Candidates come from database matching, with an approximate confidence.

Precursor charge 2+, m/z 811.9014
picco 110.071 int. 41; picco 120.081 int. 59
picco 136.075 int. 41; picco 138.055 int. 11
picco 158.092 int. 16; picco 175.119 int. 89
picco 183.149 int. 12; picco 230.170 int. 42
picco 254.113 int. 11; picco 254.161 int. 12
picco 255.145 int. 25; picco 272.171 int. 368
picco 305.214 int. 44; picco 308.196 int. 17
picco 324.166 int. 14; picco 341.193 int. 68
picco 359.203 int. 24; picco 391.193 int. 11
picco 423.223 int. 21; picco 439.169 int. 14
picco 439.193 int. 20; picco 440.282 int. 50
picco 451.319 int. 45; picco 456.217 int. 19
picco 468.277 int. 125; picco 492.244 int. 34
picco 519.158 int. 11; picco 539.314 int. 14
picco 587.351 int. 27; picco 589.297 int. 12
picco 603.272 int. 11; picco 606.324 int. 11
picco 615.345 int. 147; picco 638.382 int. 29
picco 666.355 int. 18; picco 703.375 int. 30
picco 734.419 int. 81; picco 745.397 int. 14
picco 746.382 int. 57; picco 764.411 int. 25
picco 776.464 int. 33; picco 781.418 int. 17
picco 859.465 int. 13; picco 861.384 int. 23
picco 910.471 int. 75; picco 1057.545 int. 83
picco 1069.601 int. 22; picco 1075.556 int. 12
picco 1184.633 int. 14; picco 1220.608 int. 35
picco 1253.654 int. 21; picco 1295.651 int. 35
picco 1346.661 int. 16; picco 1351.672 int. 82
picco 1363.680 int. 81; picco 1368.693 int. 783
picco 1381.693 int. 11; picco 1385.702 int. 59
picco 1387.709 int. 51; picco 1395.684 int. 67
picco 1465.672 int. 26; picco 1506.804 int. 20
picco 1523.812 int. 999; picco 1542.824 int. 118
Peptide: (tmtpro)-YFFPPLDS(ph)PR
Assignment confidence: 99%
Alternatives: none
Formula: C69[13C]7H109N14[15N]2O21P; Calculated mass: 1621.7866 Da; Precursor error: +1.0 ppm; Share of listed intensity explained: 34%; Backbone bonds with an ion: 8 of 9; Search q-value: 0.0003; Source protein: Nucleoporin SEH1 (Seh1l, A0A8I6GIZ4); Protein's organism: Rattus norvegicus
Matched peaks: 120.08 = Imm-F | 136.08 = Imm-Y | 158.09 = y1-NH3+ | 175.12 = y1+ | 254.16 = y2-H2O+ | 255.15 = y2-NH3+ | 272.17 = y2+ | 305.21 = cleaved tag | 308.20 = internal PPL | 341.19 = y3-H3PO4+ | 423.22 = internal PPLD | 439.17 = y3+ | 440.28 = a1+ | 456.22 = y4-H3PO4+ | 468.28 = b1+ | 587.35 = a2+ | 615.35 = b2+ | 666.36 = y6-H3PO4+ | 734.42 = a3+ | 859.47 = b4+ | 861.38 = y7+ | 910.47 = y8-H3PO4+ | 1057.55 = y9-H3PO4+ | 1069.60 = b6+ | 1184.63 = b7+ | 1253.65 = b8-H3PO4+

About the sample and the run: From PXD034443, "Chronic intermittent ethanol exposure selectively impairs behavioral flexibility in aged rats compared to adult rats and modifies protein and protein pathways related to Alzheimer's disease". The sample comes from Rattus norvegicus. Experimental condition: material: hippocampus; time: young adult (8 weeks old at start); extract: phosphopeptide enrichment; tmt mix: ethanol gavage and water gavage rats; fraction: 3. Protease used: trypsin. The instrument was Q Exactive HF.